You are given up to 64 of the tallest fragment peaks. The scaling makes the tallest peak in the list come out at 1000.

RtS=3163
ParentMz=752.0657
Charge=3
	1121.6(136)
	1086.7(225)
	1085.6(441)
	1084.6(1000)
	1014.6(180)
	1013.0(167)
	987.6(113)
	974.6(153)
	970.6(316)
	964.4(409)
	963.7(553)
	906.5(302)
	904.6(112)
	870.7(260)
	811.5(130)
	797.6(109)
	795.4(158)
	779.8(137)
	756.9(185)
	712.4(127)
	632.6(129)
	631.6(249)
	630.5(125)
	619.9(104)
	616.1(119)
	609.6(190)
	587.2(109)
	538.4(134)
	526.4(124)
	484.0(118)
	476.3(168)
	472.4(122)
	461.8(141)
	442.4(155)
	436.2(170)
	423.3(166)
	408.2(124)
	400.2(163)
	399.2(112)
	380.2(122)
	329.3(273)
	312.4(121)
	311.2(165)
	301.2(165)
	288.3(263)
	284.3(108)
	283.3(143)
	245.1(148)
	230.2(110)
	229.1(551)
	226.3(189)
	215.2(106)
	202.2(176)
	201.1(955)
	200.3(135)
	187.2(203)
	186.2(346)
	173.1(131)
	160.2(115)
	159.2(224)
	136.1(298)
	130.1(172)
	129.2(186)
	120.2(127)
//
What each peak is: 1084.6 = y9, 963.7 = y16(2+), 1085.6 = y9 13C, 970.6 = y8-NH3, 329.3 = b3, 288.3 = y2, 631.6 = y5, 159.2 = Imm-W, 311.2 = b3-H2O, 301.2 = a3, 442.4 = b4, 538.4 = b5-NH3, 632.6 = y5 13C, 987.6 = y8, 215.2 = b2
Suggested sequence: LTNILSEWNVPNNQTLELR, 90%
Modified residues: none
Elemental formula: C99H160N28O32
Monoisotopic mass: 2253.1753 Da
Intensity explained: 32%
Cleavages seen: 7 of 18
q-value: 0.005
Measured neutral mass: 2253.175 Da
Order not shown by the fragments: L1-T2, L5-V10, N12-Q14, T15-E17, L18-R19

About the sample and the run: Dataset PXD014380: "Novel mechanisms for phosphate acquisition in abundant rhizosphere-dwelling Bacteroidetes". Organism of origin: Flavobacterium sp. 316. Cultures in Minimal A medium (glucose) with 1.4 mM or 50 µM KH2PO4, harvested mid-exponential (~18 h); tryptic peptides, nanoLC reversed phase C18 (PepMap), Orbitrap Fusion, HCD with ion trap MS2, label-free quantification (MaxQuant). Sample details: strain: DSM2064 (UW101); treatment: phosphate replete; dose: 1.4 mM KH2PO4; medium: Minimal A medium with glucose. The sample was digested using trypsin. Instrument of acquisition: Orbitrap Fusion ETD. Low-resolution MS/MS; allow 0.5 m/z on fragment masses.